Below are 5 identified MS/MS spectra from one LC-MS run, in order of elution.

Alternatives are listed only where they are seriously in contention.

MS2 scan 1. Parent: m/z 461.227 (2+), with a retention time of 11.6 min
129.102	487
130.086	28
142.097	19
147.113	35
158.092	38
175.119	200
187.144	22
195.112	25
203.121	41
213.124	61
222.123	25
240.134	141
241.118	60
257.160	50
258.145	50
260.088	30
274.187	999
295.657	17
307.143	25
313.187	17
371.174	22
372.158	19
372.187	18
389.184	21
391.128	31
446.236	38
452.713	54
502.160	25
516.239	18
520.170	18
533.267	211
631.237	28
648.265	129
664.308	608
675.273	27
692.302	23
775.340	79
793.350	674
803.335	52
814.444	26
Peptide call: KEMSGDVR
Match probability: 0.99
Explained intensity: 78%
Precursor neutral mass: 920.439 Da
Order taken from the database: G5-D6
Explained peaks: 158.092 -> y1-17, 175.119 -> y1, 240.134 -> b2-18, 241.118 -> b2-17, 257.160 -> y2-17, 258.145 -> b2, 260.088 -> int(SGD), 274.187 -> y2, 371.174 -> b3-18, 372.158 -> b3-17, 372.187 -> y3-17, 389.184 -> b3, 391.128 -> int(MSGD), 446.236 -> y4, 452.713 -> precursor-17^2+, 516.239 -> y5-17, 533.267 -> y5, 631.237 -> b6-17, 648.265 -> b6, 664.308 -> y6, 775.340 -> y7-18, 793.350 -> y7

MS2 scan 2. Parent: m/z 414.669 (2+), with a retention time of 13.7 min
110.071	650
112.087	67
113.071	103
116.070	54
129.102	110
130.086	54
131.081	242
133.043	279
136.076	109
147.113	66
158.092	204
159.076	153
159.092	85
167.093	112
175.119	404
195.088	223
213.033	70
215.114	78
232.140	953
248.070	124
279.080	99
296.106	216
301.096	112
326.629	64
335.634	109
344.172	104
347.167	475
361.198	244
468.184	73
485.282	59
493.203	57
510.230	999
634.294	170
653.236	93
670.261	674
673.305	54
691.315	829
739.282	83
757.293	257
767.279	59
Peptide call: ASC[+57.0215]YDGR
Match probability: 0.99
Explained intensity: 62%
Precursor neutral mass: 827.323 Da
Order taken from the database: none
Explained peaks: 112.087 -> immonium R-17, 131.081 -> a2, 133.043 -> immonium C(cam), 136.076 -> immonium Y, 158.092 -> y1-17, 159.076 -> b2, 175.119 -> y1, 215.114 -> y2-17, 232.140 -> y2, 248.070 -> int(SC[+57.0215]), 301.096 -> b3-18, 326.629 -> y5-18^2+, 335.634 -> y5^2+, 347.167 -> y3, 493.203 -> y4-17, 510.230 -> y4, 653.236 -> y5-17, 670.261 -> y5, 739.282 -> y6-18, 757.293 -> y6

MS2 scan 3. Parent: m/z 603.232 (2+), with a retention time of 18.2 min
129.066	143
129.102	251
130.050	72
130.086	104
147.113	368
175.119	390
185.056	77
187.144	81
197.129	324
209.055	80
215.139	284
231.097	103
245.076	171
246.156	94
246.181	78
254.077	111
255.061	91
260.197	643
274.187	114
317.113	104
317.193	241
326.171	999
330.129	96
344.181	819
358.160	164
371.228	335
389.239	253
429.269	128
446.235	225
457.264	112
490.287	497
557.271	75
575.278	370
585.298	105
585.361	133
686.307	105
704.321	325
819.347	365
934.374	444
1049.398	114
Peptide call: [+42.0106]-NDDDEEEAAR
Match probability: 0.99
Explained intensity: 33%
Precursor neutral mass: 1204.449 Da
Order taken from the database: none
Explained peaks: 129.066 -> a1, 175.119 -> y1, 246.156 -> y2, 254.077 -> b2-18, 255.061 -> b2-17, 317.193 -> y3, 330.129 -> int(EEA), 446.235 -> y4, 557.271 -> y5-18, 575.278 -> y5, 686.307 -> y6-18, 704.321 -> y6, 819.347 -> y7, 934.374 -> y8, 1049.398 -> y9

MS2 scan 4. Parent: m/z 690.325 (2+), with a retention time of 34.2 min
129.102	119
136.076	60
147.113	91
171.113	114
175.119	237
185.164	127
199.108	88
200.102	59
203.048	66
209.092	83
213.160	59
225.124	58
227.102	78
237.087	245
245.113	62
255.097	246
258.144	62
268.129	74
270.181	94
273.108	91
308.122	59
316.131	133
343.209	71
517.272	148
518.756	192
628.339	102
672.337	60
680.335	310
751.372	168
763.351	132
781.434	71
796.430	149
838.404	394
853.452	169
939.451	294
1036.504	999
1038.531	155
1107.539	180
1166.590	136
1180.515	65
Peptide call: [+42.0106]-ETAPTSAYSSPAR
Match probability: 0.99
Explained intensity: 60%
Precursor neutral mass: 1378.635 Da
Order taken from the database: E1-T2, P11-A12
Explained peaks: 136.076 -> immonium Y, 171.113 -> int(PT-28), 175.119 -> y1, 199.108 -> int(PT), 245.113 -> a2, 255.097 -> b2-18, 273.108 -> b2, 343.209 -> y3, 517.272 -> y5, 518.756 -> y10^2+, 680.335 -> y6, 751.372 -> y7, 838.404 -> y8, 939.451 -> y9, 1036.504 -> y10, 1107.539 -> y11

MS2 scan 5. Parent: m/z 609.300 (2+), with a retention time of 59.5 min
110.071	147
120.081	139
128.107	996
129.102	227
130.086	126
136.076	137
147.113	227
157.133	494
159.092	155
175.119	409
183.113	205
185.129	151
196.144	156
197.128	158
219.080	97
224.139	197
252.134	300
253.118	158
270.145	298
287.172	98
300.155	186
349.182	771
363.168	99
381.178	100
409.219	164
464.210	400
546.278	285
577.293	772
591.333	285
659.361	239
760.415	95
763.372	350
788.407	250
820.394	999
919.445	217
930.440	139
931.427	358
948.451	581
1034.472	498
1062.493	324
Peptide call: [+42.0106]-INQGWLDSSR
Match probability: 0.99
Explained intensity: 59%
Precursor neutral mass: 1216.585 Da
Order taken from the database: none
Explained peaks: 128.107 -> a1, 159.092 -> immonium W, 175.119 -> y1, 252.134 -> b2-18, 253.118 -> b2-17, 270.145 -> b2, 349.182 -> y3, 381.178 -> b3-17, 464.210 -> y4, 577.293 -> y5, 763.372 -> y6, 820.394 -> y7, 930.440 -> y8-18, 931.427 -> y8-17, 948.451 -> y8, 1062.493 -> y9
Likely interfering peptide: ALDMEIHAYR, charge 2, m/z 609.80; its peaks: 185.129 -> b2, 300.155 -> b3, 409.219 -> y3, 546.278 -> y4, 659.361 -> y5, 788.407 -> y6, 919.445 -> y7, 1034.472 -> y8

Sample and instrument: The specimen is from Homo sapiens. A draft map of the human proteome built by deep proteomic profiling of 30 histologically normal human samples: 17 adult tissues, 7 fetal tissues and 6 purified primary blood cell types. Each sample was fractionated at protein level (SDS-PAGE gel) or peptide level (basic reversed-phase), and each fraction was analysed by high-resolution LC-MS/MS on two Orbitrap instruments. The sample: clinical group: histologically normal; time: adult; material: testis; extract: SDS-PAGE gel protein fractionation; method: gel fractionation, LTQ Orbitrap Elite; fraction: 10. The protease used was trypsin. The fragments were produced by HCD.